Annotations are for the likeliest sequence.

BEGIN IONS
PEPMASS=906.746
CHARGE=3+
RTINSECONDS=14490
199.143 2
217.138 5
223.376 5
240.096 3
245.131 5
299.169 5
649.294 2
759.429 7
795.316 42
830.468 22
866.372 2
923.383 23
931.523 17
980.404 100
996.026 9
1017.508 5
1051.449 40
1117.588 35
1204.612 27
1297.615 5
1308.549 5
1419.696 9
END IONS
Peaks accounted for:
m/z 795.316: y7
m/z 866.372: y8 +A
m/z 923.383: y9 +G
m/z 980.404: y10 +G
m/z 1051.449: y11 +A
m/z 1308.549: y13 +EQ
m/z 245.131: b2 +LM
m/z 1297.615: b11
m/z 217.138: a2
Proposed sequence: LMYEANPMSFIIEQAGGASTN[Ammonia-loss]GYDR
P(correct): 35%
Lower-ranked matches: none
Precursor neutral mass: 2717.216 Da

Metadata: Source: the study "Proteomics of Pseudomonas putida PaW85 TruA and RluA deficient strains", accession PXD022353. This one is from Pseudomonas putida KT2440. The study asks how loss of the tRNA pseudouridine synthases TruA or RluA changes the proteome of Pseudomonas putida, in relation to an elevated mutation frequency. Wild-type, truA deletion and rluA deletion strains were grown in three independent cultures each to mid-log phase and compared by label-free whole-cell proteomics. Conditions of this sample: strain: PaW85 (KT2440 isogenic); material: whole cells; genotype: truA deletion; medium: M9 glucose + casamino acids; time: mid-log phase. The peptides result from digestion with trypsin. Mass spectrometer: LTQ Orbitrap XL.